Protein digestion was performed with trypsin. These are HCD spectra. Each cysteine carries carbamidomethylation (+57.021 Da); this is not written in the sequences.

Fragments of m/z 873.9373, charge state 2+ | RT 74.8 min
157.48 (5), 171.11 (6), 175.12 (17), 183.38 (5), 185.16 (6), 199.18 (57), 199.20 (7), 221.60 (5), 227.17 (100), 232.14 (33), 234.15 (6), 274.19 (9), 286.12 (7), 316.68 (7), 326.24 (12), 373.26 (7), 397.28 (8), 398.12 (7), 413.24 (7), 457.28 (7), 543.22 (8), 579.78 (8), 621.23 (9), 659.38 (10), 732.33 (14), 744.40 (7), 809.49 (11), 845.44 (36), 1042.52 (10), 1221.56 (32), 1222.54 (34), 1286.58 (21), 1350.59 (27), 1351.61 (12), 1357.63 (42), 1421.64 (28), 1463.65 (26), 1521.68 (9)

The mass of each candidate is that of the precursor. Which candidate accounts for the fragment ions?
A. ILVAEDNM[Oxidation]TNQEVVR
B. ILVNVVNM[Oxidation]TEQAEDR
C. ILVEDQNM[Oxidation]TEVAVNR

Option: A; peptide: ILVAEDNM[Oxidation]TNQEVVR. The b and y ion matches total 11 for A, 4 for B and 4 for C.

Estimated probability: 99%
Peak annotations: 175.12 [y1 +R], 274.19 [y2 +V], 373.26 [y3 +V], 744.40 [y6 +NQE], 845.44 [y7 +T], 1221.56 [y10 +DNM[Oxidation]], 1350.59 [y11 +E], 1421.64 [y12 +A], 227.17 [b2 +IL], 326.24 [b3 +V], 397.28 [b4 +A], 1042.52 [y9-CH4SO], 1357.63 [y12-CH4SO], 199.18 [a2], 171.11 [internal VA], 413.24 [internal LVAE]